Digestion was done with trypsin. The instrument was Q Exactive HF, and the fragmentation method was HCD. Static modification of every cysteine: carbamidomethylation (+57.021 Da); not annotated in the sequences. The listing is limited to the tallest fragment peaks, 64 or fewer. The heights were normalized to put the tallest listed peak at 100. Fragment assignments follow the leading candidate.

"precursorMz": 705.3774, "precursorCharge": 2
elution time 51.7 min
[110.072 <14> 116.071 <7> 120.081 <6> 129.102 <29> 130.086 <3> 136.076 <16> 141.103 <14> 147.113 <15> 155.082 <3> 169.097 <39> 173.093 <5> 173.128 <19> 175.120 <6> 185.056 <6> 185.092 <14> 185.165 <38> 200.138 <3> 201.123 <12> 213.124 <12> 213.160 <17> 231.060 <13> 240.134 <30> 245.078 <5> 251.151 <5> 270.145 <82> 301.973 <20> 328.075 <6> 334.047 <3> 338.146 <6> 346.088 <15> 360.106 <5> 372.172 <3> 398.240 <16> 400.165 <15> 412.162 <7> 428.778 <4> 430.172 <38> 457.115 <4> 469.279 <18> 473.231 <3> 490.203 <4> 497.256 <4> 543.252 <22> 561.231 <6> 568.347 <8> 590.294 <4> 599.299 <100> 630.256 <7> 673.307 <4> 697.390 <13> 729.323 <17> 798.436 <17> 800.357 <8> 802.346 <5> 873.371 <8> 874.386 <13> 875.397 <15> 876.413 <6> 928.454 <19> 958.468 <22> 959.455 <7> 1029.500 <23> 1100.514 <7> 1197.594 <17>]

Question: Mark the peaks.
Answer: y1 116.071; y2 173.093; y3 270.145; y4 398.240; y5 469.279; y6 568.347; y7 697.390; y8 798.436; y9 958.468; y10 1029.500; y12 1197.594; y12^2 599.299; b2 213.160; y2-H2O 155.082; y12-H2O^2 590.294; a2 185.165; internal PA-CO 141.103; internal PA 169.097; internal AK 200.138; internal PAA 240.134; internal PAAC 400.165; internal PAACTE 630.256

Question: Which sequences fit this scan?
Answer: LVPAACTEVAKPGP
Assignment confidence: high

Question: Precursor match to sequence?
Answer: The calculated m/z equals 705.3765; accordingly, the error equals +1.3 ppm.

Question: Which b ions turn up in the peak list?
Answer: b2.